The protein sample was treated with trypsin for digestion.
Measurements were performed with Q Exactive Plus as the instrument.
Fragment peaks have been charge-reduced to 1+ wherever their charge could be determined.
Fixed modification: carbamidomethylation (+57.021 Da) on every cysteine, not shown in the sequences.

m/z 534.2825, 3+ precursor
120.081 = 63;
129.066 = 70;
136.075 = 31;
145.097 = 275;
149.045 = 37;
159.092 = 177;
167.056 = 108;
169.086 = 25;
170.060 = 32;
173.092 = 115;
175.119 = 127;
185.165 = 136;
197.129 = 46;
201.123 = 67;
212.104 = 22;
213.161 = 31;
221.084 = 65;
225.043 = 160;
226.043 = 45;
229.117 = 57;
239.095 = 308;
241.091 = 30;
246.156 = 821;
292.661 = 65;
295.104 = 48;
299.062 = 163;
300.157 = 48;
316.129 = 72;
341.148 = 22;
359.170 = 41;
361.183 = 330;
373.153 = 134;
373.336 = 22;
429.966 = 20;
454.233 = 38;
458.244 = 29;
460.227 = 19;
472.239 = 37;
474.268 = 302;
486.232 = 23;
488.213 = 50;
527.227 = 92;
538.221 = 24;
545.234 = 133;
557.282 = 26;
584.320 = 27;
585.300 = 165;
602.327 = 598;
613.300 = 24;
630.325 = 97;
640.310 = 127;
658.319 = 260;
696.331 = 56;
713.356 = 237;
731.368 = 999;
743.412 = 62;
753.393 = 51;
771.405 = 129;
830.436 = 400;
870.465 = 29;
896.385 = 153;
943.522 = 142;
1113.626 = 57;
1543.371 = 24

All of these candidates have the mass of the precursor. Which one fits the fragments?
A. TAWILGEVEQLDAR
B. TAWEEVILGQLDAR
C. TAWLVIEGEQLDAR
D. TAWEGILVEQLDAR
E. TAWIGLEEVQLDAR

D, namely TAWEGILVEQLDAR.

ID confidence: 0.99
Fragment annotation: a2 145.10 | immonium W 159.09 | b2 173.09 | y1 175.12 | int. LV-CO 185.17 | int. VE-CO 201.12 | int. LV 213.16 | int. VE 229.12 | y2 246.16 | y5-H2O 2+ 292.66 | int. EGI 300.16 | int. WE 316.13 | b3 359.17 | y3 361.18 | int. WEG 373.15 | y4 474.27 | int. WEGI 486.23 | b4 488.21 | b5-H2O 527.23 | b5 545.23 | y5-H2O 584.32 | y5-NH3 585.30 | y5 602.33 | a6 630.33 | b6-H2O 640.31 | b6 658.32 | y6-H2O 713.36 | y6 731.37 | a7 743.41 | b7-H2O 753.39 | b7 771.41 | y7 830.44 | b8 870.47 | y8 943.52 | y10 1113.63